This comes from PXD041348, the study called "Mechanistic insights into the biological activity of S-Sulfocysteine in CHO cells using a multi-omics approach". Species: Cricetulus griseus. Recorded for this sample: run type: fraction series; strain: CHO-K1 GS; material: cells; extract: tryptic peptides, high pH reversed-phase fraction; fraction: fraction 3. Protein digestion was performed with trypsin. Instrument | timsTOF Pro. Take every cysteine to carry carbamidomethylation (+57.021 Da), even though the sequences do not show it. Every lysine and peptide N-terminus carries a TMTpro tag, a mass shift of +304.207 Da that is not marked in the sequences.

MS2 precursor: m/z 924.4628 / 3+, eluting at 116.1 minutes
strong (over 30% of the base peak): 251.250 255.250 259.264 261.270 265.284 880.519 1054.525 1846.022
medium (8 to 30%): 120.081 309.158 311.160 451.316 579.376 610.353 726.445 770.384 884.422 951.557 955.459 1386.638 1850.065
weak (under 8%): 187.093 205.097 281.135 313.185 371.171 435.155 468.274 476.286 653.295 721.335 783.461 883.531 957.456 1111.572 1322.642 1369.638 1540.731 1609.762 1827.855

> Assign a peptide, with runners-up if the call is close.
  YAACNAVGQM(ox)ATDFAPGFQK - 99%

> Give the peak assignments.
y5 = 880.52, b7 = 1054.53, b6 = 955.46, Imm-F = 120.08, b10 = 1386.64, b3 = 610.35, y1 = 451.32, b4 = 770.38, y6 = 951.56, y2 = 579.38, b5 = 884.42, y3 = 726.45, y4 = 783.46, b13-CH4SO = 1609.76, b1 = 468.27, y6++ = 476.29, b15-CH4SO = 1827.86, int. M(ox)ATD = 435.16, b10-CH4SO = 1322.64, b12-H2O = 1540.73

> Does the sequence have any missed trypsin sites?
No site was missed.

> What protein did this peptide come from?
Importin-5 (Ipo5, A0A9J7F3T2), residues 389 to 408 (not unique: other genes encoding it, 2).